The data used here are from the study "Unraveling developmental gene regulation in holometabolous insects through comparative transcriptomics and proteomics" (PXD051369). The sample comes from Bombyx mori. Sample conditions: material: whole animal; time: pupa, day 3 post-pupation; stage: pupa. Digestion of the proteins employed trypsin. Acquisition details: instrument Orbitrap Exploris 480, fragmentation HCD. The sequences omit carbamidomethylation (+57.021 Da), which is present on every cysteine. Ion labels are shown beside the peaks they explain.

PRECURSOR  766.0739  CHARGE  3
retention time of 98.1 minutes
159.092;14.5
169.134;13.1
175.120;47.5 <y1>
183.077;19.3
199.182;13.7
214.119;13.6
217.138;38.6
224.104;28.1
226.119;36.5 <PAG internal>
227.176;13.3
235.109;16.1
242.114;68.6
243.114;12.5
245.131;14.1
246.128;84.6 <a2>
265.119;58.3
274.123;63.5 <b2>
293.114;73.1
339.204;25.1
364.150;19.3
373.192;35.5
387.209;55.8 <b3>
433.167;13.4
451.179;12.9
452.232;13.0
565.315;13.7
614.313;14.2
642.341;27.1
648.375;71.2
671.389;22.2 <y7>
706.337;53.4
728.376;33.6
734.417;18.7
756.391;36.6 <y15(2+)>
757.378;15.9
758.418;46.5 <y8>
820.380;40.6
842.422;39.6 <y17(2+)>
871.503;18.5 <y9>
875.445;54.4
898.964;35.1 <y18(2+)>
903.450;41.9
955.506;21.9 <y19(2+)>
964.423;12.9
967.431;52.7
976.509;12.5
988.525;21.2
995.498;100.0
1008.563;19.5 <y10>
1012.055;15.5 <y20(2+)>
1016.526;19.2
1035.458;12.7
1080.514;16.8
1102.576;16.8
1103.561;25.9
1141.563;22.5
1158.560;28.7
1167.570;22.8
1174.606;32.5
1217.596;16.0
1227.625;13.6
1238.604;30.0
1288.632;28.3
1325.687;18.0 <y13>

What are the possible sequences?
CLLLLGDSVTTDHISPAGSIAR (99%)